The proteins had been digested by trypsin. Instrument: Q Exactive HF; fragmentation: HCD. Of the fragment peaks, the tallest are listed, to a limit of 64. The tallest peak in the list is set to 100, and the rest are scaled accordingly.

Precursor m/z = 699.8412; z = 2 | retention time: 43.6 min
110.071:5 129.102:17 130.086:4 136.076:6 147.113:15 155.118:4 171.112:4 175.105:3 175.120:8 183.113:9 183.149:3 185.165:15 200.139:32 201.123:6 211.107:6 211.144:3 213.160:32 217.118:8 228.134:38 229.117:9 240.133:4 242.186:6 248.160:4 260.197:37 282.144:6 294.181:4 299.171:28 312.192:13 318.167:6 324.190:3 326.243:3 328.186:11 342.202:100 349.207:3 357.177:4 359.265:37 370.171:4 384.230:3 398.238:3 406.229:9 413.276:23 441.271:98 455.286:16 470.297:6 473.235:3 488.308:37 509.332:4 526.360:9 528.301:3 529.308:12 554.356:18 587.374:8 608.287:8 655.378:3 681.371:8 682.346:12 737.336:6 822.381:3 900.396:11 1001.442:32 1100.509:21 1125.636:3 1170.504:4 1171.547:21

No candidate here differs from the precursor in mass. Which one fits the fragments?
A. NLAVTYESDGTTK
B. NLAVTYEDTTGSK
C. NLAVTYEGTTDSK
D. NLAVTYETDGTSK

A
Count the b and y ions that match: 13 for A, 10 for B, 10 for C and 10 for D.

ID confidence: high
Peak annotations: 147.113: y1, 248.160: y2, 349.207: y3, 406.229: y4, 608.287: y6, 737.336: y7, 900.396: y8, 1001.442: y9, 1100.509: y10, 1171.547: y11, 228.134: b2, 299.171: b3, 398.238: b4, 129.102: y1-H2O, 130.086: y1-NH3, 211.107: b2-NH3, 282.144: b3-NH3, 200.139: a2, 136.076: Y immonium